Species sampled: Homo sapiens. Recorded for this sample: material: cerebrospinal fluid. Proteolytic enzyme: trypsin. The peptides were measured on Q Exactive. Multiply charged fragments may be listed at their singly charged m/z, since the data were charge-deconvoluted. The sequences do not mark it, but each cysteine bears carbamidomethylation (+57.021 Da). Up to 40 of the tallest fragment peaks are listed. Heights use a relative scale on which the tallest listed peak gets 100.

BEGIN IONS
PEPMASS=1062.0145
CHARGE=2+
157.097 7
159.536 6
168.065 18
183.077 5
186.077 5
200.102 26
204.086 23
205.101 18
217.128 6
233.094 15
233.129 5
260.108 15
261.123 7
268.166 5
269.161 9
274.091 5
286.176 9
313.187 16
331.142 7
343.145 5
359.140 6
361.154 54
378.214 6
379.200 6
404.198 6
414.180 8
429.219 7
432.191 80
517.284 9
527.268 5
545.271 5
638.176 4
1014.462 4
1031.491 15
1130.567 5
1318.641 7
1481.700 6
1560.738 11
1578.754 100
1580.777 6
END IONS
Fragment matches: 157.097 int VG, 200.102 int QA, 205.101 a2, 233.094 b2, 233.129 int PY-CO, 260.108 int MQ, 261.123 int PY, 269.161 y2, 313.187 int QAL, 331.142 int MQA, 343.145 b3-H2O, 361.154 b3, 404.198 a4, 414.180 b4-H2O, 432.191 b4, 517.284 a5, 527.268 b5-H2O, 545.271 b5, 1014.462 y9-NH3, 1031.491 y9, 1130.567 y10, 1318.641 y12, 1481.700 y13, 1578.754 y14
Putative peptide: TMQALPYSTVGNSNNYLHL
Match confidence: almost certain, 99%
Modifications: none | Precursor mass error: -0.4 ppm | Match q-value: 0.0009 | Protein match: Complement C3 (C3, P01024) | Organism: Homo sapiens | Observed mass: 2122.014 Da